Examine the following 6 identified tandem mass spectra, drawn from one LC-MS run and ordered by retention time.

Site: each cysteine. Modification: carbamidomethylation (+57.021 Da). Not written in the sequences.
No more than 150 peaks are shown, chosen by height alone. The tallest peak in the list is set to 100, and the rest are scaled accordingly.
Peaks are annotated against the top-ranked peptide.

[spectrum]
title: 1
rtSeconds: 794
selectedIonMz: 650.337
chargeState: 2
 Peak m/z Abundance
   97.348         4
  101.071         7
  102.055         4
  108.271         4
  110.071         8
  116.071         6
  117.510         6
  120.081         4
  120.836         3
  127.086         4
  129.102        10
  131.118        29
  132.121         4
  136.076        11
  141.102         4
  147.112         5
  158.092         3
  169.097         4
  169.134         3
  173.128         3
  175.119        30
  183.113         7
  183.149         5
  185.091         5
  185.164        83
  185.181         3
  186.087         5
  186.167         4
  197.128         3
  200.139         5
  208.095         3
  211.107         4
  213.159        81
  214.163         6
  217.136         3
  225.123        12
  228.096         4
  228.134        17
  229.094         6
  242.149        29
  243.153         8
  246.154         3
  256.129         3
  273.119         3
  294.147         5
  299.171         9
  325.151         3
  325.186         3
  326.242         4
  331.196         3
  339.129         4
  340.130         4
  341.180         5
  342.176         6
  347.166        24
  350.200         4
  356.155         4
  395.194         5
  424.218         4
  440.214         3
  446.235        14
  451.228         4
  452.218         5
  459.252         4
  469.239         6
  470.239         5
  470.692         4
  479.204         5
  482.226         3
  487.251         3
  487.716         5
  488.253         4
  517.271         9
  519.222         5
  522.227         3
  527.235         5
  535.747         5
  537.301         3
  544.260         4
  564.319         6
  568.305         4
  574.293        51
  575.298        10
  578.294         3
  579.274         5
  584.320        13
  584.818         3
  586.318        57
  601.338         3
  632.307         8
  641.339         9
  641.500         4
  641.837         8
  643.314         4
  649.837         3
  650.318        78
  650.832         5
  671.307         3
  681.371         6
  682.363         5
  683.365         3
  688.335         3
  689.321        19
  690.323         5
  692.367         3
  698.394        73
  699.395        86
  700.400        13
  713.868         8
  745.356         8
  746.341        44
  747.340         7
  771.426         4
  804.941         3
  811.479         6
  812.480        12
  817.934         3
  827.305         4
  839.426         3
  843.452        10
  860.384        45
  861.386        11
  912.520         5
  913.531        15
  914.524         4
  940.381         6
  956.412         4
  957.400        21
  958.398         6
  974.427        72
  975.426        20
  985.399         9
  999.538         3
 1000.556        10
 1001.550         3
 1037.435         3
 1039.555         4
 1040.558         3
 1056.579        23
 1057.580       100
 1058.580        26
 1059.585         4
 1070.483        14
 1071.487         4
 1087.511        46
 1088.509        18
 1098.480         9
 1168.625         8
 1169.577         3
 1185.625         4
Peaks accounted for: 158.092 y(1)-NH3, 175.119 y(1), 185.164 a(2), 186.167 a(2)+i, 200.139 int. IN-CO, 213.159 b(2), 214.163 b(2)+i, 228.134 int. IN, 229.094 int. NN, 273.119 y(2)-NH3, 326.242 b(3), 342.176 int. INN, 347.166 y(3), 446.235 y(4), 479.204 y(10)-NH3(2+), 487.716 y(10)(2+), 517.271 y(5), 535.747 y(11)-NH3(2+), 537.301 b(5)-NH3, 544.260 y(11)(2+), 574.293 y(6), 575.298 y(6)+i, 671.307 y(7)-H2O, 689.321 y(7), 690.323 y(7)+i, 746.341 y(8), 747.340 y(8)+i, 860.384 y(9), 861.386 y(9)+i, 956.412 y(10)-H2O, 957.400 y(10)-NH3, 958.398 y(10)-NH3+i, 974.427 y(10), 975.426 y(10)+i, 1070.483 y(11)-NH3, 1071.487 y(11)-NH3+i, 1087.511 y(11), 1088.509 y(11)+i
Match: LVINNGN[Deamidated]GAVGDR (prob. 99%)
Molecular formula: C53H90N18O20 | Calculated monoisotopic mass: 1298.6579 Da | Bonds covered: 10 of 12 | Source protein: CD44 antigen (CD44, Q28284) | Precursor neutral mass: 1298.659 Da | Residues the ladder does not order: L1-V2, G11-D12

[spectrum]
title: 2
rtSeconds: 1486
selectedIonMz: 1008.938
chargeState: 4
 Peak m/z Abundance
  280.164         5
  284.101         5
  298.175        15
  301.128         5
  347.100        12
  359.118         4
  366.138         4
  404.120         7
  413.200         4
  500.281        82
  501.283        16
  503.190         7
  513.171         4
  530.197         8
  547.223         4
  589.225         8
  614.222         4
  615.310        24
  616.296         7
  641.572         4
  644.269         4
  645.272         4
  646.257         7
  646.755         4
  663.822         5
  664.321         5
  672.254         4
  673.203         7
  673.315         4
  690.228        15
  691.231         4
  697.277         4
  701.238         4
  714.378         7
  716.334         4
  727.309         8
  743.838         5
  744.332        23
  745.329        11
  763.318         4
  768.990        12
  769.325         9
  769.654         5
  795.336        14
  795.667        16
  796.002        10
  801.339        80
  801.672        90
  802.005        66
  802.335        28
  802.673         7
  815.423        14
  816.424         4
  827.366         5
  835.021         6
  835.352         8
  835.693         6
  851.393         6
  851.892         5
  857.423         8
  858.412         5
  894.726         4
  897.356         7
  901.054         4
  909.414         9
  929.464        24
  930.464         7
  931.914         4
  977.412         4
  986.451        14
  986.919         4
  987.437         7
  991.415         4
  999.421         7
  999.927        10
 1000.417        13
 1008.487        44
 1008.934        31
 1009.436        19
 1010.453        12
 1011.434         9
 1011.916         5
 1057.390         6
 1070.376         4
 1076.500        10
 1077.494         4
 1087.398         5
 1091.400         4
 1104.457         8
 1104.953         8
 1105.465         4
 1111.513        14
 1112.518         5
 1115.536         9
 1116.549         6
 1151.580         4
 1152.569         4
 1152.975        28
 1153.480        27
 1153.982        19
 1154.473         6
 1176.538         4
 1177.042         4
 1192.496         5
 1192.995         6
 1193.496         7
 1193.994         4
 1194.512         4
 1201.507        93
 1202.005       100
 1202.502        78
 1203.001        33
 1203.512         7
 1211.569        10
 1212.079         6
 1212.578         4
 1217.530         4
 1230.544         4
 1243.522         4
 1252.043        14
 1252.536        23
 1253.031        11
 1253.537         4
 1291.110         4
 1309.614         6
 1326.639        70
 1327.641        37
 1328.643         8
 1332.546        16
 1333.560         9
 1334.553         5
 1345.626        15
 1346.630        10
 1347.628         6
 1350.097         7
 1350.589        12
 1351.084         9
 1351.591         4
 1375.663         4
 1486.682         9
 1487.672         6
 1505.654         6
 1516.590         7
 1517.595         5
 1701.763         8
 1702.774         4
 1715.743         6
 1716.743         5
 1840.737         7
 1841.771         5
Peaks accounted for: 280.164 int. PVT-H2O, 298.175 int. PVT, 347.100 int. CAD, 404.120 int. CQD, 413.200 int. DPVT, 503.190 int. CQDV, 645.272 b(5), 673.315 y(13)(2+), 701.238 int. PPGECC, 716.334 a(6), 727.309 b(6)-NH3, 744.332 b(6), 745.329 b(6)+i, 768.990 y(21)(3+), 769.325 y(21)(3+)+i, 769.654 y(21)(3+)+2i, 801.339 y(22)(3+), 801.672 y(22)(3+)+i, 802.005 y(22)(3+)+2i, 802.335 y(22)(3+)+3i, 835.021 y(23)(3+), 835.352 y(23)(3+)+i, 835.693 y(23)(3+)+2i, 851.393 y(16)(2+), 851.892 y(16)(2+)+i, 857.423 b(7), 909.414 y(9), 986.451 b(8), 1011.434 y(18)(2+), 1104.457 y(20)(2+), 1104.953 y(20)(2+)+i, 1111.513 y(11), 1112.518 y(11)+i, 1152.975 y(21)(2+), 1153.480 y(21)(2+)+i, 1153.982 y(21)(2+)+2i, 1192.496 y(22)-H2O(2+), 1192.995 y(22)-H2O(2+)+i, 1193.496 y(22)-H2O(2+)+2i, 1193.994 y(22)-H2O(2+)+3i, 1201.507 y(22)(2+), 1202.005 y(22)(2+)+i, 1202.502 y(22)(2+)+2i, 1203.001 y(22)(2+)+3i, 1217.530 b(10), 1230.544 y(12)-H2O, 1243.522 y(23)-NH3(2+), 1252.043 y(23)(2+), 1252.536 y(23)(2+)+i, 1253.031 y(23)(2+)+2i, 1253.537 y(23)(2+)+3i, 1332.546 b(11), 1333.560 b(11)+i, 1334.553 b(11)+2i, 1345.626 y(13), 1346.630 y(13)+i, 1347.628 y(13)+2i, 1350.097 y(25)(2+), 1350.589 y(25)(2+)+i, 1351.084 y(25)(2+)+2i, 1351.591 y(25)(2+)+3i, 1505.654 y(14), 1701.763 y(16), 1702.774 y(16)+i
Match: IQCQDVLECADPVTPPGECCPVCPHTTGGSNTNFGR as its M+2 isotope (prob. 90%)
Molecular formula: C164H256N50O59S5 | Calculated monoisotopic mass: 4029.7172 Da | Bonds covered: 16 of 35 | Source protein: Collagen type V alpha 2 chain (COL5A2, A0A8C0N620) | Precursor neutral mass: 4031.723 Da (M+2 peak) | Residues the ladder does not order: I1-D5, C9-A10, P12-V13, G17-E18, P21-V22, P24-H25, G28-R36

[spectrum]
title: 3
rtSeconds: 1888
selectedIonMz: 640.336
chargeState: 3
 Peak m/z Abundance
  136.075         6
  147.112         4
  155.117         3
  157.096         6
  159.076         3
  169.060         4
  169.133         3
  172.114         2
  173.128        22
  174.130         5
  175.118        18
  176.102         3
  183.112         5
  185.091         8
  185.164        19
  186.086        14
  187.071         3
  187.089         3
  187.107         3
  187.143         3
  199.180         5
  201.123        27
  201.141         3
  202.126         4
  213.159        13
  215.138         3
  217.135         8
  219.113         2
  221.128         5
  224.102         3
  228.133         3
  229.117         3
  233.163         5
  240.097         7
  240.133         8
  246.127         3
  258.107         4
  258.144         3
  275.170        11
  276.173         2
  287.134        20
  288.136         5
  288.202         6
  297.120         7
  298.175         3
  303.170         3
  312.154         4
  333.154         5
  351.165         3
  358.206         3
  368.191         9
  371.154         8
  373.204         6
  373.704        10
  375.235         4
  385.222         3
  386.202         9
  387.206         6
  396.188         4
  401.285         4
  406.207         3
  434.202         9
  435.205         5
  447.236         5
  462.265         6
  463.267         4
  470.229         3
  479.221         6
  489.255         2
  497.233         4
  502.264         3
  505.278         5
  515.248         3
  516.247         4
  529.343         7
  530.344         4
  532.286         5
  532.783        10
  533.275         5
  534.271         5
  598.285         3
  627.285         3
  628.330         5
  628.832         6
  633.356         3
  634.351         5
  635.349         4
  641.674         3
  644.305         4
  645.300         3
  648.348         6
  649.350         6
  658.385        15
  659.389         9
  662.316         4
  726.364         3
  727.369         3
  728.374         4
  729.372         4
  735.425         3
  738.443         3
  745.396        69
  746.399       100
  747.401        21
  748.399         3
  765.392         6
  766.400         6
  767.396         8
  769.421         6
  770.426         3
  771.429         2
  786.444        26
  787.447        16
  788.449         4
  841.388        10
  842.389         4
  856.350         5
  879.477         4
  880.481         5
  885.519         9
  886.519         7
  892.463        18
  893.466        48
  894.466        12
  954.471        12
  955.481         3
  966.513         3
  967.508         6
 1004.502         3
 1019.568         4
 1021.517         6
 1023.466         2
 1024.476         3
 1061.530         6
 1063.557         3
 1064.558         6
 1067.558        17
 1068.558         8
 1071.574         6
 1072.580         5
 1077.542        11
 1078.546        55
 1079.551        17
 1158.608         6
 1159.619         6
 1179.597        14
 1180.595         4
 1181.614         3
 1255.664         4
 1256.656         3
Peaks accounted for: 175.118 y(1), 240.097 b(2)-H2O, 258.107 b(2), 287.134 a(3), 288.136 a(3)+i, 288.202 y(2), 297.120 b(3)-H2O, 396.188 b(4)-H2O, 401.285 y(3), 497.233 b(5)-H2O, 515.248 b(5), 516.247 b(5)+i, 529.343 y(4), 530.344 y(4)+i, 628.330 y(11)(2+), 628.832 y(11)(2+)+i, 644.305 b(6)-H2O, 658.385 y(5), 659.389 y(5)+i, 662.316 b(6), 769.421 y(6)-NH3, 770.426 y(6)-NH3+i, 771.429 y(6)-NH3+2i, 786.444 y(6), 787.447 y(6)+i, 788.449 y(6)+2i, 885.519 y(7), 886.519 y(7)+i, 1071.574 y(9), 1072.580 y(9)+i, 1158.608 y(10), 1159.619 y(10)+i, 1255.664 y(11)
Match: EQGVTFPSGEVQEQLIR as its M+2 isotope (prob. 90%)
Molecular formula: C83H133N23O29 | Calculated monoisotopic mass: 1915.9640 Da | Bonds covered: 12 of 16 | Precursor neutral mass: 1917.986 Da (M+2 peak) | Residues the ladder does not order: E1-Q2, G3-T5, G9-E10

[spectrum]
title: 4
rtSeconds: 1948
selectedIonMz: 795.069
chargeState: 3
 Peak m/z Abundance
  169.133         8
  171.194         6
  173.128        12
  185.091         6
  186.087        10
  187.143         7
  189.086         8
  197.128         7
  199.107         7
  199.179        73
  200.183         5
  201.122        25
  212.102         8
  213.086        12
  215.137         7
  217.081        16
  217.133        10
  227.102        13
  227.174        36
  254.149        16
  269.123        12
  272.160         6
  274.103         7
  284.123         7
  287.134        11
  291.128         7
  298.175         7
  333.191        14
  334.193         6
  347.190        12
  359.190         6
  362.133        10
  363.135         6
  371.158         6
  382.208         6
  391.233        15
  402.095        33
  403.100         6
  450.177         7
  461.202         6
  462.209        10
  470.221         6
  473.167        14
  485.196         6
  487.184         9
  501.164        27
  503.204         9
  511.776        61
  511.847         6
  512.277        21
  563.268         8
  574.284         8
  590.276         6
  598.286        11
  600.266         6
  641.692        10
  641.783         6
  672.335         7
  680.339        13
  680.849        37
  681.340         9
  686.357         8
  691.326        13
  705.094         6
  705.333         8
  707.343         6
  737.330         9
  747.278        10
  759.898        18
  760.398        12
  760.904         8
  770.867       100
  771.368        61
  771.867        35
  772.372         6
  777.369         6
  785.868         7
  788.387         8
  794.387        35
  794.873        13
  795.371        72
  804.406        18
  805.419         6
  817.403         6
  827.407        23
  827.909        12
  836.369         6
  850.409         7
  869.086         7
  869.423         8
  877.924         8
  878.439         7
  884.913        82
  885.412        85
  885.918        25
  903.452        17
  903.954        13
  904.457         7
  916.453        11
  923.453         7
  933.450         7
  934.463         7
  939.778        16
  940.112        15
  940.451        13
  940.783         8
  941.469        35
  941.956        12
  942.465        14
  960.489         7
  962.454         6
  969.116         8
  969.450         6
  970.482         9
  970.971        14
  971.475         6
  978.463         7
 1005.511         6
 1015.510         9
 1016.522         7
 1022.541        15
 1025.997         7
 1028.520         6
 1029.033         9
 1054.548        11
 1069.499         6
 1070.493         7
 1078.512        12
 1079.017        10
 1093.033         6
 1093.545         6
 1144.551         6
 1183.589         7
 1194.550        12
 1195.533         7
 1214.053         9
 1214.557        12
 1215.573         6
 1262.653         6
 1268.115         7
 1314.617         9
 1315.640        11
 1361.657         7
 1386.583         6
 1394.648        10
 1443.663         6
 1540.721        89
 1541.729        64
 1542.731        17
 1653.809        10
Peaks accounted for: 199.179 a(2), 200.183 a(2)+i, 227.174 b(2), 269.123 int. GQT-H2O, 274.103 int. SEG, 287.134 int. GQT, 347.190 y(3), 462.209 y(4), 487.184 int. PEME, 563.268 y(5), 600.266 int. PEMEI, 691.326 y(6), 737.330 int. PEMEIH, 770.867 y(13)(2+), 771.368 y(13)(2+)+i, 771.867 y(13)(2+)+2i, 772.372 y(13)(2+)+3i, 804.406 y(7), 827.407 y(14)(2+), 827.909 y(14)(2+)+i, 877.924 y(15)(2+), 923.453 y(8)-H2O, 933.450 y(16)-NH3(2+), 941.469 y(8), 941.956 y(16)(2+), 942.465 y(16)(2+)+i, 970.482 y(17)(2+), 1025.997 y(18)-H2O(2+), 1054.548 y(9), 1069.499 y(19)-H2O(2+), 1078.512 y(19)(2+), 1079.017 y(19)(2+)+i, 1183.589 y(10), 1314.617 y(11), 1443.663 y(12), 1540.721 y(13), 1541.729 y(13)+i, 1542.731 y(13)+2i, 1653.809 y(14)
Match: LLSEGQTLPEMEIHLQTDAEK as its M+1 isotope (prob. 99%)
Molecular formula: C102H168N26O37S | Calculated monoisotopic mass: 2381.1784 Da | Bonds covered: 16 of 20 | Precursor neutral mass: 2382.185 Da (M+1 peak) | Residues the ladder does not order: S3-E4, A19-K21

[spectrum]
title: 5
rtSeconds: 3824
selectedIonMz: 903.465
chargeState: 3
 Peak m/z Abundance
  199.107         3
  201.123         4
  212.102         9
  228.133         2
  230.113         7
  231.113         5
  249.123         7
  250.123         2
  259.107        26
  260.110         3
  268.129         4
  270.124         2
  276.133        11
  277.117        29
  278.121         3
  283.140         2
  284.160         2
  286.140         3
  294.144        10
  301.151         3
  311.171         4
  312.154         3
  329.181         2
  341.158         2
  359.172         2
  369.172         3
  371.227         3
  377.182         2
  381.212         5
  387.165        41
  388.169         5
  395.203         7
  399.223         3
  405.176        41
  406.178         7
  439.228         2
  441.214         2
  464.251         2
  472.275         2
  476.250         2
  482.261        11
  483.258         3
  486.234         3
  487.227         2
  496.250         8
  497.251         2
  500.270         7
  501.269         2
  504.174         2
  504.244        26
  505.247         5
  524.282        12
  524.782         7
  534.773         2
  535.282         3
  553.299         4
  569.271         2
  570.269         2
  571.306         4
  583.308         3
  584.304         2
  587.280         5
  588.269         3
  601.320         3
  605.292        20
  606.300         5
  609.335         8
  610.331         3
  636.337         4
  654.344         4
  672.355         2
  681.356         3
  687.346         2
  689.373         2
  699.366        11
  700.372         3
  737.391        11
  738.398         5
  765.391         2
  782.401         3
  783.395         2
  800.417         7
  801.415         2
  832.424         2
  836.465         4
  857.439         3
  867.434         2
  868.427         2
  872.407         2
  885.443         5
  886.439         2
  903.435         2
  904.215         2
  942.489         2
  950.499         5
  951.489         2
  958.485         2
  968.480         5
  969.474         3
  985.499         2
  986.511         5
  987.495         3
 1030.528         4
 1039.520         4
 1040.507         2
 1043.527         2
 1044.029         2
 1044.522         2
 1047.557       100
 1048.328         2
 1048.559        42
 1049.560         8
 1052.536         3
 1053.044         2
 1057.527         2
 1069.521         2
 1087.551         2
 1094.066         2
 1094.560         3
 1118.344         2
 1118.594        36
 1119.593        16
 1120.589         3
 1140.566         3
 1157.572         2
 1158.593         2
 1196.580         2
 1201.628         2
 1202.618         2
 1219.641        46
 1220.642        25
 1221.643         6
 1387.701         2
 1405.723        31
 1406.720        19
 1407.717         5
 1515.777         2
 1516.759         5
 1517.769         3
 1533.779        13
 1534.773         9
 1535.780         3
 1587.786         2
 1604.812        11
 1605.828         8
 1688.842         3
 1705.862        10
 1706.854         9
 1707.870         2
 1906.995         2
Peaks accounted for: 199.107 int. TP, 201.123 int. VT, 212.102 int. PN, 228.133 int. QV, 230.113 int. TQ, 249.123 a(2), 259.107 b(2)-H2O, 260.110 b(2)-H2O+i, 268.129 int. PTS-H2O, 277.117 b(2), 278.121 b(2)+i, 283.140 int. APN, 286.140 int. PTS, 301.151 int. TAQ, 311.171 int. PNV, 329.181 int. TQV, 341.158 int. WTA-H2O, 359.172 int. WTA, 377.182 a(3), 387.165 b(3)-H2O, 388.169 b(3)-H2O+i, 395.203 y(3), 399.223 int. VTPT, 405.176 b(3), 406.178 b(3)+i, 439.228 int. PNVQ, 476.250 a(4), 486.234 b(4)-H2O, 487.227 int. TAQW, 496.250 y(4), 497.251 y(4)+i, 500.270 int. PTSLT, 501.269 int. PTSLT+i, 504.244 b(4), 505.247 b(4)+i, 524.282 y(9)(2+), 524.782 y(9)(2+)+i, 571.306 int. PTSLTA, 587.280 b(5)-H2O, 588.269 b(5)-NH3, 601.320 y(11)-H2O(2+), 605.292 b(5), 606.300 b(5)+i, 609.335 y(5), 737.391 y(6), 738.398 y(6)+i, 836.465 y(7), 872.407 b(8)-H2O, 950.499 y(8), 985.499 b(9)-H2O, 1030.528 y(9)-NH3, 1047.557 y(9), 1048.559 y(9)+i, 1049.560 y(9)+2i, 1052.536 y(19)(2+), 1053.044 y(19)(2+)+i, 1094.066 y(20)-H2O(2+), 1094.560 y(20)-H2O(2+)+i, 1118.594 y(10), 1119.593 y(10)+i, 1120.589 y(10)+2i, 1157.572 b(11)-H2O, 1201.628 y(11)-H2O, 1202.618 y(11)-NH3, 1219.641 y(11), 1220.642 y(11)+i, 1221.643 y(11)+2i, 1387.701 y(12)-H2O, 1405.723 y(12), 1406.720 y(12)+i, 1407.717 y(12)+2i, 1515.777 y(13)-H2O, 1516.759 y(13)-NH3, 1517.769 y(13)-NH3+i, 1533.779 y(13), 1534.773 y(13)+i, 1535.780 y(13)+2i, 1587.786 y(14)-NH3, 1604.812 y(14), 1605.828 y(14)+i, 1688.842 y(15)-NH3, 1705.862 y(15), 1706.854 y(15)+i, 1707.870 y(15)+2i
Match: [Formyl]-FTQVTPTSLTAQWTAPNVQLTGYR (prob. 90%)
Molecular formula: C122H186N32O38 | Calculated monoisotopic mass: 2707.3606 Da | Bonds covered: 17 of 23 | Precursor neutral mass: 2707.373 Da | Residues the ladder does not order: F1-T2, P6-L9, G22-R24

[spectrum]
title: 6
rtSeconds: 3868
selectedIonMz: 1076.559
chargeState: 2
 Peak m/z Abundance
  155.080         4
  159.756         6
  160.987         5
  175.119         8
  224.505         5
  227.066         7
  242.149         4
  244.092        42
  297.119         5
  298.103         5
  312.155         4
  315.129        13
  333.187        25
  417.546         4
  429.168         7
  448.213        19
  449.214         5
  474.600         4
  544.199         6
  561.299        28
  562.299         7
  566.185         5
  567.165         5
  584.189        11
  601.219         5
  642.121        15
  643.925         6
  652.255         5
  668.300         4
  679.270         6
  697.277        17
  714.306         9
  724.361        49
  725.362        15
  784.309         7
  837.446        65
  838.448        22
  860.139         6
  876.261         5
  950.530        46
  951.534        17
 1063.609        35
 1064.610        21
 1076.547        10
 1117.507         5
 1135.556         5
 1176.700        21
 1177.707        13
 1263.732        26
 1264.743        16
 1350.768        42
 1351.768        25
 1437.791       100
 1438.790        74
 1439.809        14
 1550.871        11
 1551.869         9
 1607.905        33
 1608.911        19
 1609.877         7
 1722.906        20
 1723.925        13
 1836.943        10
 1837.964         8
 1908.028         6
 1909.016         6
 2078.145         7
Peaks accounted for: 175.119 y(1), 227.066 b(2)-NH3, 244.092 b(2), 297.119 b(3)-H2O, 298.103 b(3)-NH3, 315.129 b(3), 333.187 y(3), 429.168 b(4), 448.213 y(4), 449.214 y(4)+i, 544.199 b(5), 561.299 y(5), 562.299 y(5)+i, 584.189 b(6)-NH3, 601.219 b(6), 697.277 b(7)-NH3, 714.306 b(7), 724.361 y(6), 725.362 y(6)+i, 784.309 b(8)-NH3, 837.446 y(7), 838.448 y(7)+i, 950.530 y(8), 951.534 y(8)+i, 1063.609 y(9), 1064.610 y(9)+i, 1176.700 y(10), 1177.707 y(10)+i, 1263.732 y(11), 1264.743 y(11)+i, 1350.768 y(12), 1351.768 y(12)+i, 1437.791 y(13), 1438.790 y(13)+i, 1550.871 y(14), 1551.869 y(14)+i, 1607.905 y(15), 1608.911 y(15)+i, 1722.906 y(16), 1836.943 y(17), 1908.028 y(18), 1909.016 y(18)+i
Match: DQANDGLSSSLLILYLDSAR as its M+1 isotope (prob. 90%)
Molecular formula: C92H151N25O34 | Calculated monoisotopic mass: 2150.0855 Da | Bonds covered: 17 of 19 | Precursor neutral mass: 2151.103 Da (M+1 peak) | Residues the ladder does not order: D1-Q2, S18-A19

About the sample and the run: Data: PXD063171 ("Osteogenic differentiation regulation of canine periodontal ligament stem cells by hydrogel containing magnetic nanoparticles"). Sample species: Canis lupus lupus. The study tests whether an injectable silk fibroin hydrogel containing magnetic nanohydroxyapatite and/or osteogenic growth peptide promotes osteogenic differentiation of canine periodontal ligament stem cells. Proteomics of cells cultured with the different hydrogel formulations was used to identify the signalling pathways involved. Proteins extracted in urea/TEAB with protease inhibitor (EasyPep kit), reduced with TCEP, alkylated with iodoacetamide, digested 3 h, cleaned up, dried and resuspended in 0.1% formic acid; analysed on a Q Exactive. Conditions of this sample: material: periodontal ligament stem cells. Cleaved with trypsin. The mass spectrometer used for acquisition was Q Exactive.